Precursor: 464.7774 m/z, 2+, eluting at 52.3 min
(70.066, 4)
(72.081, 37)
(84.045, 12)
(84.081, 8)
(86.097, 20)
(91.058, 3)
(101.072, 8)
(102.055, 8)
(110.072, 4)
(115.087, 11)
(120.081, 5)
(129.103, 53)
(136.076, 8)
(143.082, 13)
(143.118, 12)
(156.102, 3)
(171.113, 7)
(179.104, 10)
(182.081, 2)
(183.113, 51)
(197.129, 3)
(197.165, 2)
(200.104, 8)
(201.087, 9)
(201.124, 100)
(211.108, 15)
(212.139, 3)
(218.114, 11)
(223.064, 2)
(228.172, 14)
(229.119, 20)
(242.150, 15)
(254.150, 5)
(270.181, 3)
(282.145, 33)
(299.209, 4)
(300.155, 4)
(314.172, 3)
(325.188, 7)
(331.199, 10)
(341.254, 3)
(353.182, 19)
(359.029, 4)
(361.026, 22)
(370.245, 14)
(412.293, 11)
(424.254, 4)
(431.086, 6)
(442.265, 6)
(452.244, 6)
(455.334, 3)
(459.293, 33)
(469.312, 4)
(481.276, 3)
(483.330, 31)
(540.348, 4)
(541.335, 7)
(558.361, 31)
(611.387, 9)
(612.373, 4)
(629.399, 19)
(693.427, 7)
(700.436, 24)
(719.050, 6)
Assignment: EVAAVKIQA 0.99
Monoisotopic mass: 927.5389 Da | Share of listed intensity explained: 68% | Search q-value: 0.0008 | Protein's organism: Homo sapiens | Precursor neutral mass: 927.540 Da | Stretches of unproven order: E1-V2, Q8-A9
Fragment matches: 218.114 y2, 331.199 y3, 459.293 y4, 558.361 y5, 629.399 y6, 700.436 y7, 229.119 b2, 300.155 b3, 200.104 y2-H2O, 201.087 y2-NH3, 314.172 y3-NH3, 442.265 y4-NH3, 541.335 y5-NH3, 612.373 y6-NH3, 211.108 b2-H2O, 282.145 b3-H2O, 353.182 b4-H2O, 693.427 b7-H2O, 102.055 a1, 201.124 a2, 115.087 int AA-CO, 143.082 int AA, 143.118 int VA-CO, 171.113 int VA, 228.172 int VK, 242.150 int IQ, 299.209 int AVK, 341.254 int VKI, 370.245 int KIQ, 412.293 int AVKI, 469.312 int VKIQ, 72.081 immonium V, 84.045 immonium E-H2O, 84.081 immonium K-NH3, 86.097 immonium L/I, 101.072 immonium Q

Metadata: Sample organism: Homo sapiens. Sample conditions: extract: MHC class I immunoprecipitated peptides. No protease digestion was performed before the peptides were measured. Measured on orbitrap.